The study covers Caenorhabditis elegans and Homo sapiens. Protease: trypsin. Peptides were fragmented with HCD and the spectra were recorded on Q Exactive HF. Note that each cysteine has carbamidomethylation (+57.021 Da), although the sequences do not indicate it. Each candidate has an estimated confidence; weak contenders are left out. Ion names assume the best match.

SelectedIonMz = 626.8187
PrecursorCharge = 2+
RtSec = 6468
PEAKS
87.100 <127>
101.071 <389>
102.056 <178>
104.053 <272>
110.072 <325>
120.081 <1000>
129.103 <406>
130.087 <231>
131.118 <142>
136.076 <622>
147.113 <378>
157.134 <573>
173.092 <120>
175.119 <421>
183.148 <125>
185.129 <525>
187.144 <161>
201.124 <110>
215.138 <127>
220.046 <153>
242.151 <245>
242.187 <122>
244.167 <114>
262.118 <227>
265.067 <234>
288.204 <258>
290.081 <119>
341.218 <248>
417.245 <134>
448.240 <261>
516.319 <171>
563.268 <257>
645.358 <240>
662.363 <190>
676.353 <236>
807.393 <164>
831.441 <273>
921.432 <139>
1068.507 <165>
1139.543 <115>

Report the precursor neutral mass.
1251.623 Da, the result of (m/z minus 1.00728) times 2.

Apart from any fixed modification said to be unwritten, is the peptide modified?
No.

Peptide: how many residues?
A total of 11 residues.

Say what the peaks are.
{"147.113": "y1 +K", "448.240": "y4 +TAE", "563.268": "y5 +D", "676.353": "y6 +I", "807.393": "y7 +M", "921.432": "y8 +N", "1068.507": "y9 +F", "1139.543": "y10 +A", "185.129": "b2 +IA", "129.103": "y1-H2O", "130.087": "y1-NH3", "157.134": "a2", "173.092": "internal TA", "262.118": "internal FN", "102.056": "E immonium", "104.053": "M immonium", "120.081": "F immonium"}

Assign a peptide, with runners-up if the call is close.
#1 IAFNMIDTAEK	0.99

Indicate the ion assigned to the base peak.
The identity of the m/z 120.081 peak is F immonium: the immonium ion of phenylalanine.